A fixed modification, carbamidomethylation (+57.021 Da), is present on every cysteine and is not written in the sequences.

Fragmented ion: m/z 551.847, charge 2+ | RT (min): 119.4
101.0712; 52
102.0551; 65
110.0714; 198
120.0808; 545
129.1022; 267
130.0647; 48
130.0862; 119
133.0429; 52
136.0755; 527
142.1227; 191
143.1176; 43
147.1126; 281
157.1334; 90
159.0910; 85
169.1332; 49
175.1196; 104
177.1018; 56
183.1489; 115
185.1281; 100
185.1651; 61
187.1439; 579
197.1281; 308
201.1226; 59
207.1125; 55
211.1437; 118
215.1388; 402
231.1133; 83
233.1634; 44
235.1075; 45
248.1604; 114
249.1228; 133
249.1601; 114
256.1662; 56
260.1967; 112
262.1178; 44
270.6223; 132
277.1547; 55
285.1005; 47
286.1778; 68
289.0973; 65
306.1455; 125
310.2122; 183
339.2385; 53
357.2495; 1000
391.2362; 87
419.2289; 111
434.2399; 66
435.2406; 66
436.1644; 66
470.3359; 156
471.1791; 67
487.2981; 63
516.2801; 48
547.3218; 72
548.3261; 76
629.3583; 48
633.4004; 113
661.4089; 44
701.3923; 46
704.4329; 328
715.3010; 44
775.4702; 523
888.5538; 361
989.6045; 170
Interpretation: ITLAAYLPLK
Estimated probability: 99%
Mods: none
Chemical formula: C54H91N11O13
Theoretical neutral mass: 1101.6798 Da
Explained intensity: 68%
Fragment matches: 129.10 [y1-H2O], 130.09 [y1-NH3], 136.08 [immonium Y], 147.11 [y1], 157.13 [internal-LA-CO], 183.15 [internal-LP-CO], 185.13 [internal-LA], 187.14 [a2], 197.13 [b2-H2O], 207.11 [internal-AY-CO], 211.14 [internal-LP], 215.14 [b2], 235.11 [internal-AY], 249.16 [internal-YL-CO], 256.17 [internal-LAA], 260.20 [y2], 277.15 [internal-YL], 286.18 [internal-TLA], 306.15 [internal-AAY], 310.21 [b3-H2O], 339.24 [y3-H2O], 357.25 [y3], 419.23 [internal-LAAY], 470.34 [y4], 633.40 [y5], 704.43 [y6], 775.47 [y7], 888.55 [y8], 989.60 [y9]

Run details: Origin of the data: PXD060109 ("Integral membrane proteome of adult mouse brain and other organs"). Sampled organism(s): Mus musculus. Sample conditions: genotype: wild type; material: lung; extract: integral membrane fraction (carbonate-extracted); time: adult. Digested with trypsin.